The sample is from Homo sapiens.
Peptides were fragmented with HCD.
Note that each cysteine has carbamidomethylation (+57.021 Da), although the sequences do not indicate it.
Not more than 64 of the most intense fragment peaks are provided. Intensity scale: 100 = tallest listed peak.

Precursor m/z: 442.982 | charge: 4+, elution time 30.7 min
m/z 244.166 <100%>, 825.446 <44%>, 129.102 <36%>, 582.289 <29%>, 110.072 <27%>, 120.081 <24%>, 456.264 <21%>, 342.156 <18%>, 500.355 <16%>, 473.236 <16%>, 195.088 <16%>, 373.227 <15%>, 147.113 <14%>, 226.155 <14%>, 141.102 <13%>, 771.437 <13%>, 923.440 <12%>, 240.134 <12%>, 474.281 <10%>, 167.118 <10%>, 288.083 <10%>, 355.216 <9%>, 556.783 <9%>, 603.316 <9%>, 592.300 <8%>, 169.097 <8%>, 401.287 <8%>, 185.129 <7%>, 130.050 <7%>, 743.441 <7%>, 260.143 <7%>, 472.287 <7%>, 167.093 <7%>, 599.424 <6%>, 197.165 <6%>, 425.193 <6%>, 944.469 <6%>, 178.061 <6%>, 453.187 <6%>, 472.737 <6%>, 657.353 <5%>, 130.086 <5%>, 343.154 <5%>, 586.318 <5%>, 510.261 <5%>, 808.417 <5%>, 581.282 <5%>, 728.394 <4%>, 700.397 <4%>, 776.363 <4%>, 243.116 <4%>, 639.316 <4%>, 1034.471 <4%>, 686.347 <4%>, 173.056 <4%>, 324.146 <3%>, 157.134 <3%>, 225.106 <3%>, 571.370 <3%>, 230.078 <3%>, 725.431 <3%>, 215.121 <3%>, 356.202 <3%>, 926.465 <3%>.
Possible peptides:
#1 KMITEFGHPAAINDPK, probability 99%
Mods: none
Theoretical neutral mass: 1767.8978 Da
Organism: Homo sapiens
Neutral mass: 1767.899 Da
Order taken from the database: K1-M2, T4-E5, F6-H8, N13-D14
Labelled peaks: y2 at 244.166, y8 at 825.446, y1-H2O at 129.102, int PAAIND at 582.289, immonium H at 110.072, immonium F at 120.081, b4-H2O at 456.264, int FGH at 342.156, y4 at 473.236, int GH at 195.088, b3 at 373.227, y1 at 147.113, y2-H2O at 226.155, int PA-CO at 141.102, int PAA at 240.134, b3-H2O at 355.216, b10++ at 556.783, b5 at 603.316, b11++ at 592.300, int PA at 169.097, int AI at 185.129, b2 at 260.143, int GH-CO at 167.093, b8 at 944.469, b8++ at 472.737, y6 at 657.353, y1-NH3 at 130.086, y5 at 586.318, y8-NH3 at 808.417, y7 at 728.394, b2-NH3 at 243.116, y12-H2O++ at 639.316, int AI-CO at 157.134, int ND at 230.078, b3-NH3 at 356.202